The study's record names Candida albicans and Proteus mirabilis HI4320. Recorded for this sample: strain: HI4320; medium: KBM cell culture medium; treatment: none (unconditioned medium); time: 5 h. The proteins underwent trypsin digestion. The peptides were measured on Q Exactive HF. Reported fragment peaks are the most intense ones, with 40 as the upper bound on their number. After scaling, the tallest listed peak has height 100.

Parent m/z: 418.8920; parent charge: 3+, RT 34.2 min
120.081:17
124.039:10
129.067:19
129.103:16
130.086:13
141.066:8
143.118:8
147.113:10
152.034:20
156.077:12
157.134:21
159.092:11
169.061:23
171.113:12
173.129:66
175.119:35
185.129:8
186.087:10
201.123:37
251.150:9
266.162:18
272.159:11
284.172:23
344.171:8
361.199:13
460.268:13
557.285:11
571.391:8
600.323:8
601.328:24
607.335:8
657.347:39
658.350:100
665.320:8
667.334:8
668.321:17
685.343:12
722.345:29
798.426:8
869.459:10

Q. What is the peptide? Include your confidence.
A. GQSLAIQC[+57.0215]LHK, 99%

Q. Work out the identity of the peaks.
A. 147.113: y1, 284.172: y2, 557.285: y4, 685.343: y5, 798.426: y6, 869.459: y7, 186.087: b2, 129.103: y1-H2O, 130.086: y1-NH3, 266.162: y2-H2O, 668.321: y5-NH3, 169.061: b2-NH3

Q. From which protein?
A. Probable ATPase (PMI0740, B4ET52, Proteus mirabilis), residues 617 to 627.

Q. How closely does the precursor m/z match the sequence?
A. Taking 418.8923 as the calculated m/z, the error equals -0.7 ppm.